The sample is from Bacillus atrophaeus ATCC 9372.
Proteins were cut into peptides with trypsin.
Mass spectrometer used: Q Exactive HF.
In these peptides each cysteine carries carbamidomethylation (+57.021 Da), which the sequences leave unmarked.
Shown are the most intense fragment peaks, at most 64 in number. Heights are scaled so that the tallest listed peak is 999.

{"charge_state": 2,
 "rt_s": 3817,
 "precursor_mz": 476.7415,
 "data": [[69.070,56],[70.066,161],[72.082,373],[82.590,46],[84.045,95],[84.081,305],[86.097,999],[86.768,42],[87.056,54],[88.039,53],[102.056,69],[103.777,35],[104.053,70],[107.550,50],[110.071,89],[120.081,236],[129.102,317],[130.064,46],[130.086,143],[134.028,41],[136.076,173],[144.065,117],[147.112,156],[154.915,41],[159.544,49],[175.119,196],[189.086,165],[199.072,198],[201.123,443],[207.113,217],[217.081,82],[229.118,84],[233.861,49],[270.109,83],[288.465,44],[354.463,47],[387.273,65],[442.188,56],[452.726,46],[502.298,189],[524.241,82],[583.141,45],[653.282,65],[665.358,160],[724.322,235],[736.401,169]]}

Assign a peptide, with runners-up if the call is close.
  DTAYDVIR: almost certain

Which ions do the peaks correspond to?
ion	m/z
imm V	72.08
imm L/I	86.10
a1+	88.04
imm Y	136.08
y1+	175.12
a2+	189.09
b2-H2O+	199.07
b2+	217.08
b3-H2O+	270.11
y3+	387.27
y4+	502.30
y5+	665.36
y6+	736.40